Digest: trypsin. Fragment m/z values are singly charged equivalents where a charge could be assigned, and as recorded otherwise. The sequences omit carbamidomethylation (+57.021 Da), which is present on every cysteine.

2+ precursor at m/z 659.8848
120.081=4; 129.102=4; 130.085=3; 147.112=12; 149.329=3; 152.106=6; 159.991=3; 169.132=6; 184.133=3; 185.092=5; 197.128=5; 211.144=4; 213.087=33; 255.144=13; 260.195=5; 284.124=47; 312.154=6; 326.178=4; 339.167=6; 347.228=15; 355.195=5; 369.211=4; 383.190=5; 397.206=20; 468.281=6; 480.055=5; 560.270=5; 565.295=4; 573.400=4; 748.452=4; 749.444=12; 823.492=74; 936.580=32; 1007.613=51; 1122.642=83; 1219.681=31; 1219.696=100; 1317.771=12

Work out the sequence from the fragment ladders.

The neutral mass is 1317.755 Da for the 2+ precursor at m/z 659.8848.

Take water plus a proton (19.018) as the start and read the y series from the C-terminus:
y1 147.112: +128.094 = K
y2 260.195: +113.083 = L/I
y3 347.228: +87.033 = S
y5 573.400: +226.172 = tentatively L/I + L/I
y7 823.492: +250.092 = perhaps S + Y (order unknown)
y8 936.580: +113.088 = L/I
y9 1007.613: +71.033 = A
y10 1122.642: +115.029 = D
y11 1219.696: +97.054 = P
Spacing between the final y ion and MH+: 99.07 = V

Take a proton (1.007) as the start and read the b series from the N-terminus:
b2 197.128: +196.121 = perhaps P + V (order unknown)
b3 312.154: +115.026 = D
b4 383.190: +71.036 = A

That gives VPDAL{250.092}{226.172}SLK; these steps do not settle the rest. L = Leu or Ile.

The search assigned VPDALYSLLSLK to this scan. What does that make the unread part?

250.092 = YS (calculated 250.095)
226.172 = LL (calculated 226.168)
Total: 1317.754 Da calculated, 1317.755 Da from the precursor.

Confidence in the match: 0.99
Peak annotations: y(1) = 147.112, y(2) = 260.195, y(3) = 347.228, y(5) = 573.400, y(7) = 823.492, y(8) = 936.580, y(9) = 1007.613, y(10) = 1122.642, y(11) = 1219.696, b(2) = 197.128, b(3) = 312.154, b(4) = 383.190, y(1)-H2O = 129.102, y(1)-NH3 = 130.085, a(2) = 169.132, a(4) = 355.195, int PD-CO = 185.092, int PD = 213.087, int PDA = 284.124, int PDAL = 397.206, int PDALY = 560.270